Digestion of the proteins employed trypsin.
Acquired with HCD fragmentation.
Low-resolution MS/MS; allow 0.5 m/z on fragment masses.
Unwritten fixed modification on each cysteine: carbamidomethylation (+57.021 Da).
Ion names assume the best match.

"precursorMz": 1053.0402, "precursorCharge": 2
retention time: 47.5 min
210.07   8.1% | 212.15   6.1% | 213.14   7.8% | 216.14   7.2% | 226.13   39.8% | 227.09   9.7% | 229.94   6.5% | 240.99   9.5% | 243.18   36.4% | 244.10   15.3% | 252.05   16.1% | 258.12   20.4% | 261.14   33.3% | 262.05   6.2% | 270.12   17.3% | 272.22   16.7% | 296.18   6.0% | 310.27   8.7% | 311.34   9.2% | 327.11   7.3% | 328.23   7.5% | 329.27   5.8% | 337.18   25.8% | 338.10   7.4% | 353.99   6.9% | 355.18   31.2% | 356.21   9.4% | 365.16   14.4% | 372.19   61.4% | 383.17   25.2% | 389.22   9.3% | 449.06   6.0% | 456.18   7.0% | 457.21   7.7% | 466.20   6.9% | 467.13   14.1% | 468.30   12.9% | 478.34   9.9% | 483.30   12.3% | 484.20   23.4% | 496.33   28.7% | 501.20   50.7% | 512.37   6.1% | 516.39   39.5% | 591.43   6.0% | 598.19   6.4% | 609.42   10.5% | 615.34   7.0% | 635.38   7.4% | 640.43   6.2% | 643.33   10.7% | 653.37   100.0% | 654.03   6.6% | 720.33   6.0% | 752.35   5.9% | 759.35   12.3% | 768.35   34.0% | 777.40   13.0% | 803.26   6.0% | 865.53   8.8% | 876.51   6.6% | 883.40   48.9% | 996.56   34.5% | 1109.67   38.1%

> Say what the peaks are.
ion	m/z
y5	653.37
b3	372.19
b4	501.20
y7 or b8	883.40
b2-18	226.13
y4	516.39
y9	1109.67
y8 or b9	996.56
y6	768.35
b3-17	355.18
b4-17	484.20
y2-18	270.12
b2	244.10
b4-18	483.30
b3-17 iso1	356.21
b8-18	865.53
y5-18	635.38
a2	216.14
b5	598.19
b7-18	752.35

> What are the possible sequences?
#1 (+42.01)-SNQEPATILLIDDHPMLR, probability 99%

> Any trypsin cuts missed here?
None were missed.

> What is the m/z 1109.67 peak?
m/z 1109.67 is y9: the last 9 residues (LIDDHPMLR), charge 1+.